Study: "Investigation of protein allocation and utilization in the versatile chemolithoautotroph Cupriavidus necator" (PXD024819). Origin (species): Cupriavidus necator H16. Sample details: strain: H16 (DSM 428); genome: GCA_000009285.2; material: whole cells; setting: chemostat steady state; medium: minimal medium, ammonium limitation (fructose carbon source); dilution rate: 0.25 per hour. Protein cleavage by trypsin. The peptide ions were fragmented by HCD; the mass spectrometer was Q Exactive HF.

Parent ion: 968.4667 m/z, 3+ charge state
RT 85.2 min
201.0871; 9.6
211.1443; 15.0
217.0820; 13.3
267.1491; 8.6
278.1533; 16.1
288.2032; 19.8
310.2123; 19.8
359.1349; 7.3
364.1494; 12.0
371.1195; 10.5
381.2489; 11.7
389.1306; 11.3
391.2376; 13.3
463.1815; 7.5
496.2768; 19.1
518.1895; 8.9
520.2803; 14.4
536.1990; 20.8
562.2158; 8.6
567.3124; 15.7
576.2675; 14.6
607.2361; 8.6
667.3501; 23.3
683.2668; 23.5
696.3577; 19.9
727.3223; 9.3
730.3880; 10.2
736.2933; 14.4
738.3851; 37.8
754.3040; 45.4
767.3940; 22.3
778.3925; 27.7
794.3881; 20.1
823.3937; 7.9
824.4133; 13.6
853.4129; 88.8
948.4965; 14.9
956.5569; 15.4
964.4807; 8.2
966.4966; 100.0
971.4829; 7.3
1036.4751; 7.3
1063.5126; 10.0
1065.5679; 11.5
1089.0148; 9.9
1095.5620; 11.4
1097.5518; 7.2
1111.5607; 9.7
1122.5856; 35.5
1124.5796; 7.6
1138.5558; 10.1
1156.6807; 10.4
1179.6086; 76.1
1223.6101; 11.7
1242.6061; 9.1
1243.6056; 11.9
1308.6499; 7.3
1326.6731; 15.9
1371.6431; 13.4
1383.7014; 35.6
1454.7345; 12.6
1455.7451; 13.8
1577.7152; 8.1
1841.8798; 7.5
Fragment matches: 278.1533 y_2 +MK; 391.2376 y_3 +L; 520.2803 y_4 +E; 667.3501 y_5 +F; 738.3851 y_6 +A; 853.4129 y_7 +N[+0.9840]; 966.4966 y_8 +L; 1065.5679 y_9 +V; 1122.5856 y_10 +G; 1179.6086 y_11 +G; 1326.6731 y_12 +F; 1383.7014 y_13 +G; 1454.7345 y_14 +A; 389.1306 b_4; 536.1990 b_5 +F; 683.2668 b_6 +F; 754.3040 b_7 +A; 1063.5126 b_10 +PIV; 1577.7152 b_16; 371.1195 b_4-H2O; 518.1895 b_5-H2O; 736.2933 b_7-H2O; 201.0871 int. AE; 211.1443 int. PI; 217.0820 int. DT; 310.2123 int. PIV; 364.1494 int. TDF; 381.2489 int. APIV; 463.1815 int. N[+0.9840]AFE; 496.2768 int. PIVAD; 567.3124 int. PIVADA; 1455.7451 y_14 M+1
Proposed sequence: GDTDFFAPIVADAEAGFGGVLN[+0.9840]AFELMK
Estimated confidence: 0.99
Mods: deamidation on N22 | Formula: C133H195N29O42S | Calculated mass: 2902.3735 Da | Error: +1.6 ppm | Explained intensity: 67% | Cleavages seen: 18 of 27 | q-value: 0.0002 | Protein's organism: Cupriavidus necator